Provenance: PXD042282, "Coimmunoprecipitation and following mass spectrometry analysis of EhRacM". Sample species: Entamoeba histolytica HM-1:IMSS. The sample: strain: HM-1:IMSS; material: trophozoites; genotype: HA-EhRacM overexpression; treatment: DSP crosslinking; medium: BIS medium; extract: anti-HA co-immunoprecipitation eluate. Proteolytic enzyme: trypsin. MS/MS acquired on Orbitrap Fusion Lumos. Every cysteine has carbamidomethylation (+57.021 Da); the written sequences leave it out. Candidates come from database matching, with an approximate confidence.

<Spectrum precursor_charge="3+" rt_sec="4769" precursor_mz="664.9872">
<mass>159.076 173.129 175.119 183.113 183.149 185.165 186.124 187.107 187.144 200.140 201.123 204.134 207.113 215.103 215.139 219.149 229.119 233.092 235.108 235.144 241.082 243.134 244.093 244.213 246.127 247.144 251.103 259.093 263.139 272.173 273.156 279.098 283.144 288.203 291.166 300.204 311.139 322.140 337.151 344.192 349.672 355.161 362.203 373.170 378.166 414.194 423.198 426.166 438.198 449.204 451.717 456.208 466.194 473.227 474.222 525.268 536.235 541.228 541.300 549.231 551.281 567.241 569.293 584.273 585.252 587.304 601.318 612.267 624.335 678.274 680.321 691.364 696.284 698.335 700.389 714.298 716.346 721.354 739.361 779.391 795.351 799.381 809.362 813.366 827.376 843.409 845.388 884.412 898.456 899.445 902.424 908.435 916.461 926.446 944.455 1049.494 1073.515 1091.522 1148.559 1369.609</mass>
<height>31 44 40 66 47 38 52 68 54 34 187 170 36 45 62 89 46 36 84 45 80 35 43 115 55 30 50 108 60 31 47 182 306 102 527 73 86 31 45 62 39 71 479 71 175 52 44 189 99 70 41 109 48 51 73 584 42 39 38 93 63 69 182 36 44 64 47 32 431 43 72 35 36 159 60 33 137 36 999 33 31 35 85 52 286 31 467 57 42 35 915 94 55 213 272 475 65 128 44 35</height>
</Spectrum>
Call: EDKTIEEVFYDVYASGK
Assignment confidence: near certain, 99%
Formula: C90H133N19O32 | Precursor mass error: +1.7 ppm | Protein match: TNase-like domain-containing protein (EHI_005150, C4M0A8) | Location: 421-437 | Neutral mass: 1991.940 Da | Residues whose order the peaks leave open: E1-K3, G16-K17
Annotation:
int. AS	159.076
y(2)-H2O+	186.124
y(2)-NH3+	187.107
int. TI-CO	187.144
int. EV-CO	201.123
y(2)+	204.134
int. YA-CO	207.113
int. DV	215.103
int. TI	215.139
int. VF-CO	219.149
int. EV	229.119
int. YA	235.108
int. EE-H2O	241.082
int. IE	243.134
int. VF	247.144
int. YD-CO	251.103
int. EE	259.093
y(5)++	263.139
y(3)-H2O+	273.156
int. YD	279.098
int. FY-CO	283.144
y(3)+	291.166
int. FY	311.139
int. YAS	322.140
y(4)-H2O+	344.192
b(6)-H2O++	349.672
b(3)-H2O+	355.161
y(4)+	362.203
b(3)+	373.170
int. YDV	378.166
b(7)-H2O++	414.194
b(7)++	423.198
int. FYD	426.166
int. DVYA	449.204
y(8)++	451.717
b(4)-H2O+	456.208
int. TIEE	473.227
b(4)+	474.222
y(5)+	525.268
int. YDVY	541.228
b(5)-H2O+	569.293
b(5)+	587.304
y(6)+	624.335
b(6)-H2O+	698.335
b(6)+	716.346
y(7)-H2O+	721.354
y(7)+	739.361
b(7)-H2O+	827.376
b(7)+	845.388
y(8)-H2O+	884.412
y(8)+	902.424
a(8)+	916.461
b(8)-H2O+	926.446
b(8)+	944.455
y(9)+	1049.494
b(9)-H2O+	1073.515
b(9)+	1091.522
y(10)+	1148.559
b(11)+	1369.609